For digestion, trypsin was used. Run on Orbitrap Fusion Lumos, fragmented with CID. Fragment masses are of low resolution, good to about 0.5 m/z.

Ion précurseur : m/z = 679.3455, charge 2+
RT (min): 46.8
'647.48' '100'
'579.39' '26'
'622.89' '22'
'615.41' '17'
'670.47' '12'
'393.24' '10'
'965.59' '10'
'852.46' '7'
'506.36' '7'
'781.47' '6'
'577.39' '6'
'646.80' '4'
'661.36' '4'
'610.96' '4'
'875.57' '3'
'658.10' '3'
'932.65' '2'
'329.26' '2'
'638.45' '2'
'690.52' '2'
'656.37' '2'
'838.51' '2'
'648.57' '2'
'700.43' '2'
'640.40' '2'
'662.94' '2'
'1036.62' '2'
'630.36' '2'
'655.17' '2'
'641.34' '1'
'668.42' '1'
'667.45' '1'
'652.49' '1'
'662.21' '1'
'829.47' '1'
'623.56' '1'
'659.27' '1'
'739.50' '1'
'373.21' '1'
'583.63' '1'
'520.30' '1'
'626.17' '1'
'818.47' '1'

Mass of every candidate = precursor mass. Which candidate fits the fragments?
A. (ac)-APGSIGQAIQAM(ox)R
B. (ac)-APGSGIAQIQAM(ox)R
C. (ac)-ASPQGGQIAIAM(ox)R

Candidate C.

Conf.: 90%
Peak labels: y3 (393.24); y4 (506.36); y5 (577.39); y6 (690.52); y8 (875.57); y9 (932.65); y11^2 (579.39); y12^2 (622.89); b7 (668.42); b8 (781.47); b9 (852.46); b10 (965.59); b11 (1036.62); precursor-18^2 (670.47)